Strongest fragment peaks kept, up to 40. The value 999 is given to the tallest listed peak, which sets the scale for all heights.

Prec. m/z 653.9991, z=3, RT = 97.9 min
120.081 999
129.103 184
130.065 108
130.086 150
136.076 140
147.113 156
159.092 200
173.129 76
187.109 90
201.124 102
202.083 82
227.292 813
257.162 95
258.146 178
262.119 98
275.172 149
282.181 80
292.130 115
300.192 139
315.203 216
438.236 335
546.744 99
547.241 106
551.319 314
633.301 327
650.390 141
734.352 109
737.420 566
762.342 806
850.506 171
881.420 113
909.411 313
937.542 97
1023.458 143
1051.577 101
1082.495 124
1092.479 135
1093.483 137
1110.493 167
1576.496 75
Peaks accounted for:
147.113  y1 +K
275.172  y2 +Q
438.236  y3 +Y
551.319  y4 +I
650.390  y5 +V
737.420  y6 +S
850.506  y7 +L
937.542  y8 +S
1051.577  y9 +N
633.301  b5
762.342  b6 +E
909.411  b7 +F
1023.458  b8 +N
1110.493  b9 +S
129.103  y1-H2O
130.086  y1-NH3
257.162  y2-H2O
258.146  y2-NH3
1092.479  b9-H2O
546.744  b9-H2O(2+)
547.241  b9-NH3(2+)
734.352  a6
881.420  a7
1082.495  a9
173.129  int SL-CO
187.109  int SV
201.124  int SL
202.083  int NS
262.119  int FN
282.181  int LSV-H2O
292.130  int YQ
300.192  int LSV
120.081  imm(F)
136.076  imm(Y)
1093.483  b9-H2O iso1
Possible peptides:
1. DRVFDEFNSLSVIYQK | 0.99
Modified residues: none
Matched intensity: 83%
Bonds covered: 11 of 15
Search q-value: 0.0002

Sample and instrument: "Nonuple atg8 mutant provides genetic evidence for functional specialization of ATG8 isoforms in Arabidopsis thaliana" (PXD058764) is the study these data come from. The sample derives from Arabidopsis thaliana. Sample conditions: strain: Col-0; material: seedlings, 7-day-old; extract: streptavidin pull-down of biotinylated proteins, on-bead trypsin digest. The proteins underwent trypsin digestion. Fragmentation by HCD; spectra measured on Orbitrap Exploris 480.